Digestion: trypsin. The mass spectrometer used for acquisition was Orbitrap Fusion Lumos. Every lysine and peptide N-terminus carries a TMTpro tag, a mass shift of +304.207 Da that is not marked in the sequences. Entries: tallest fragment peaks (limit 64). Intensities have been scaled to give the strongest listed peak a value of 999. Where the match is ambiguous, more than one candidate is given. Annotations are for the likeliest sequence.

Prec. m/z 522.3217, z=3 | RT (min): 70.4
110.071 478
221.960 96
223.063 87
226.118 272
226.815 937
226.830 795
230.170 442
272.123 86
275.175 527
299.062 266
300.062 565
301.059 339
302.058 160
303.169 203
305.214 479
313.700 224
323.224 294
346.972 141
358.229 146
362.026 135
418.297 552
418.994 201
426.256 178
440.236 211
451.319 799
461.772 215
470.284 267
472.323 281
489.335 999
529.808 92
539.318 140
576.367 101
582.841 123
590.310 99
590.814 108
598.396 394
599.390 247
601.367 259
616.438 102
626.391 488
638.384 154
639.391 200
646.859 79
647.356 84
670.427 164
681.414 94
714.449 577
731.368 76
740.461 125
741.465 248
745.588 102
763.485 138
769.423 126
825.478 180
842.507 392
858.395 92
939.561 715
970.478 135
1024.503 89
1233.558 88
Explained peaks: 110.071 is Imm-H; 226.118 is PQ internal; 305.214 is whole tag; 313.700 is b(3)^2+; 418.297 is b(1); 426.256 is b(5)^2+; 461.772 is y(8)-NH3^2+; 470.284 is y(8)^2+; 472.323 is y(4); 489.335 is b(2); 529.808 is y(9)-H2O^2+; 582.841 is b(8)^2+; 598.396 is a(3); 601.367 is y(5); 626.391 is b(3); 714.449 is y(6); 825.478 is y(7)-NH3; 842.507 is y(7); 939.561 is y(8)
Top candidate: LAHPQLEALLR
Chance of being right: 0.99
PTMs: only the fixed ones
Formula: C65[13C]7H122N18[15N]2O18
Mass error: +0.7 ppm
Intensity explained: 44%
Bond coverage: 8 of 10
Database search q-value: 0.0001
Measured neutral mass: 1563.943 Da
Order taken from the database: L9-R11